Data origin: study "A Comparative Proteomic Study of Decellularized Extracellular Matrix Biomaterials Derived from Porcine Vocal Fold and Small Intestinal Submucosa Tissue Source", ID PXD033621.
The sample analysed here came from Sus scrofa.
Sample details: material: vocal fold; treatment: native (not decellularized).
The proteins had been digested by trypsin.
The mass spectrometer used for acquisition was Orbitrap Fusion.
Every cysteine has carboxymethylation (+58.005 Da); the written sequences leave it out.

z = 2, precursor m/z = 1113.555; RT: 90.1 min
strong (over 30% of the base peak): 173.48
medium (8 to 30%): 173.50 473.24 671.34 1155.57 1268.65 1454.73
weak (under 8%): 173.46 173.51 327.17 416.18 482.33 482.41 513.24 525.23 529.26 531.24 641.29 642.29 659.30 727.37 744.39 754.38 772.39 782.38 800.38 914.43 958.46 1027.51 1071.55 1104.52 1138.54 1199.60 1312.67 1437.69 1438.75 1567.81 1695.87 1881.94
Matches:
1. SGVTGEQIWLQINEPTPNDK: very high, 99%
Molecular formula: C97H152N26O34 | Explained intensity: 45% | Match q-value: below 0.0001 | Precursor neutral mass: 2225.095 Da | Order not fixed by the main ion series: S1-T4, G5-E6, P15-T16, P17-K20
Peak identities: b4-H2O at 327.17, int(TGEQ) at 416.18, y4 at 473.24, b6-H2O at 513.24, int(PTPND) at 525.23, b6 at 531.24, b7-H2O at 641.29, b7 at 659.30, y6 at 671.34, a8 at 744.39, b8-H2O at 754.38, b8 at 772.39, y7 at 800.38, y8 at 914.43, b9 at 958.46, y9 at 1027.51, b10 at 1071.55, y10-NH3 at 1138.54, y10 at 1155.57, b11 at 1199.60, y11 at 1268.65, y12-NH3 at 1437.69, y12 at 1454.73, y13 at 1567.81, y14 at 1695.87, y16 at 1881.94